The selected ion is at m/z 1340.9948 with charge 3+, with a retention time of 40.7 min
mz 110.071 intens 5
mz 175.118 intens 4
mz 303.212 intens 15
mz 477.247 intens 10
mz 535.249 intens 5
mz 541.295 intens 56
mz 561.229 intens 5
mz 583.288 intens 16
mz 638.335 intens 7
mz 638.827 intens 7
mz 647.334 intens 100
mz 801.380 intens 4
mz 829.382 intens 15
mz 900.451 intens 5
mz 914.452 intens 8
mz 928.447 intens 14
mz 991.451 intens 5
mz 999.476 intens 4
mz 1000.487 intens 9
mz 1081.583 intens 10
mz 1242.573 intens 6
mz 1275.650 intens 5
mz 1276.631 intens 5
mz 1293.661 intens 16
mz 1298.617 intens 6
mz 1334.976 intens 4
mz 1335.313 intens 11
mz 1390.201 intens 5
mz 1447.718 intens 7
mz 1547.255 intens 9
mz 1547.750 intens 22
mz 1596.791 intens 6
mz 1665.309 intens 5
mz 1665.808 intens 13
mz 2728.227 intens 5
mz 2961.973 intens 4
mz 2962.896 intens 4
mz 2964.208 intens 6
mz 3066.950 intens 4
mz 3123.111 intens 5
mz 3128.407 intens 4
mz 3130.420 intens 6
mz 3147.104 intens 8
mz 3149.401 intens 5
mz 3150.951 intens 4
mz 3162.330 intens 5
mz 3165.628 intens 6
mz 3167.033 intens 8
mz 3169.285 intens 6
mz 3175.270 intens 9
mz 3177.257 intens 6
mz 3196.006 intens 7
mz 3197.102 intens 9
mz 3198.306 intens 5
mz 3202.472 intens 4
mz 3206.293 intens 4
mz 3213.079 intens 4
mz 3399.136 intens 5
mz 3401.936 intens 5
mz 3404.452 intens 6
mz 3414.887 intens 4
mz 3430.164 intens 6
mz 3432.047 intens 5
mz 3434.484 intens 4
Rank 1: SEGTFGIHVAENPSIQLLEGNPGPPADPDGGPRPQADRK
How sure: tentative, 60%
Observed mass: 4019.963 Da
Marked peaks: 110.071 immonium H; 303.212 y2; 535.249 int(PGPPAD); 541.295 y10^2; 561.229 b6-H2O; 638.335 y12-H2O^2; 638.827 y12-NH3^2; 647.334 y12^2; 801.380 a8; 829.382 b8; 900.451 a9; 914.452 y18^2; 928.447 b9; 999.476 b10; 1081.583 y10; 1242.573 b12; 1275.650 y12-H2O; 1276.631 y12-NH3; 1293.661 y12; 1298.617 b26-NH3^2; 1334.976 prec-H2O^3; 1335.313 prec-NH3^3; 1390.201 y27^2; 1547.255 y30^2; 1547.750 y30^2 isotope; 1596.791 y31^2; 1665.309 y32^2; 1665.808 y32^2 isotope

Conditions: Sampled organism(s): Homo sapiens. Sample conditions: run type: fraction series; strain: MHCC97H; material: cells; health: hepatocellular carcinoma; method: Q Exactive, data-dependent LC-MS/MS. Fragmented using HCD.